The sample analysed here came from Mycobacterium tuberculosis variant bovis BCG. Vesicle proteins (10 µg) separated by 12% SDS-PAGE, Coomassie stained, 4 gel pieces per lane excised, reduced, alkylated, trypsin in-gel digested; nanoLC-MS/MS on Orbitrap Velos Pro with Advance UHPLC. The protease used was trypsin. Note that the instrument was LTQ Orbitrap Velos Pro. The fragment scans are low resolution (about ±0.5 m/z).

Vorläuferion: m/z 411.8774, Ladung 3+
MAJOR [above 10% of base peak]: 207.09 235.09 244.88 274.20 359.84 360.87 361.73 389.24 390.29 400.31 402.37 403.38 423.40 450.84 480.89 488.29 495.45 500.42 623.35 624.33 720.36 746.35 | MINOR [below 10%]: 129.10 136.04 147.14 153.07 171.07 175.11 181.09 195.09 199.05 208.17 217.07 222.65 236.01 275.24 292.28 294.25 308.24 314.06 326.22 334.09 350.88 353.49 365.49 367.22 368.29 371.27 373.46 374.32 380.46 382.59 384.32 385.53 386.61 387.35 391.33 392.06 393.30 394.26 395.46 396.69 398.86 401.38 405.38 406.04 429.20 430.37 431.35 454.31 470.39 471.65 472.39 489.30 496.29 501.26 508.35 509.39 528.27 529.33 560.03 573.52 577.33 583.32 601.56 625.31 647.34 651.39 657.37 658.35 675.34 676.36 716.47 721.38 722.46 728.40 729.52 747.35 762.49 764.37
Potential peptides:
- DEKVE(-h2o)YVDVR, probability 90%
PTMs: dehydration on E5 | Molecular formula: C54H84N14O19 | Bond coverage: 6 of 9 | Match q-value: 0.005 | Protein match: Glutamine synthetase (glnA1, P9WN39) | Taxon: Mycobacterium tuberculosis | Order taken from the database: D1-E2, K3-E5
Peak identities:
175.11  y1
274.20  y2
389.24  y3
488.29  y4
244.88  y4 2+
651.39  y5
326.22  y5 2+
495.45  y8 2+
583.32  b5
746.35  b6
423.40  b7 2+
480.89  b8 2+
217.07  a2
136.04  immonium Y
390.29  y3 isotope
489.30  y4 isotope
747.35  b6 isotope